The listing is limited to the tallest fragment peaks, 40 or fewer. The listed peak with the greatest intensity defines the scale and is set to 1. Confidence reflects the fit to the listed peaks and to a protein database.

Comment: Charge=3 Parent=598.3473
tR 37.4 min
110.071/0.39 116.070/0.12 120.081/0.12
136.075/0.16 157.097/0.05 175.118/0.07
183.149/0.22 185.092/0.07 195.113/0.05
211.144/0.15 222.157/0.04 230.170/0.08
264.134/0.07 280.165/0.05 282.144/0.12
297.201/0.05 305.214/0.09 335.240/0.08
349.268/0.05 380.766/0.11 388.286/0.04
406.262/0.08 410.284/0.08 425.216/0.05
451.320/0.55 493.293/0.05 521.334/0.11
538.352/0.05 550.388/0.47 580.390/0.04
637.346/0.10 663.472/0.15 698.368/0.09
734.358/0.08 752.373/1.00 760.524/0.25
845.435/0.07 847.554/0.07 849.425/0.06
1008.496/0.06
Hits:
- (tmtpro)-TSSGDPPSPLVK(tmtpro) (99%)
Modifications: a TMTpro tag on the N-terminus and a TMTpro tag on K12 | Formula: C67[13C]14H135N15[15N]4O25 | Error: -1.5 ppm | Explained intensity: 70% | Bond coverage: 10 of 11 | Taxon: Homo sapiens
Fragment matches:
110.071/0.39[unassigned] 116.070/0.12[unassigned] 120.081/0.12[unassigned]
136.075/0.16[unassigned] 157.097/0.05[PS-CO internal] 175.118/0.07[unassigned]
183.149/0.22[PL-CO internal] 185.092/0.07[PS internal] 195.113/0.05[PP internal]
211.144/0.15[PL internal] 222.157/0.04[unassigned] 230.170/0.08[unassigned]
264.134/0.07[PPS-H2O internal] 280.165/0.05[unassigned] 282.144/0.12[PPS internal]
297.201/0.05[unassigned] 305.214/0.09[intact tag] 335.240/0.08[unassigned]
349.268/0.05[unassigned] 380.766/0.11[y4^2] 388.286/0.04[unassigned]
406.262/0.08[b1] 410.284/0.08[unassigned] 425.216/0.05[unassigned]
451.320/0.55[y1] 493.293/0.05[b2] 521.334/0.11[y7^2]
538.352/0.05[unassigned] 550.388/0.47[y2] 580.390/0.04[unassigned]
637.346/0.10[b4] 663.472/0.15[y3] 698.368/0.09[unassigned]
734.358/0.08[b5-H2O] 752.373/1.00[b5] 760.524/0.25[y4]
845.435/0.07[unassigned] 847.554/0.07[y5] 849.425/0.06[b6]
1008.496/0.06[unassigned]

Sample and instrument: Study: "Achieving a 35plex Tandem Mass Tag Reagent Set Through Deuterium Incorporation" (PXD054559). Derived from Homo sapiens. Recorded for this sample: material: cells. Peptides were produced with trypsin as the protease. Fragmentation method: HCD.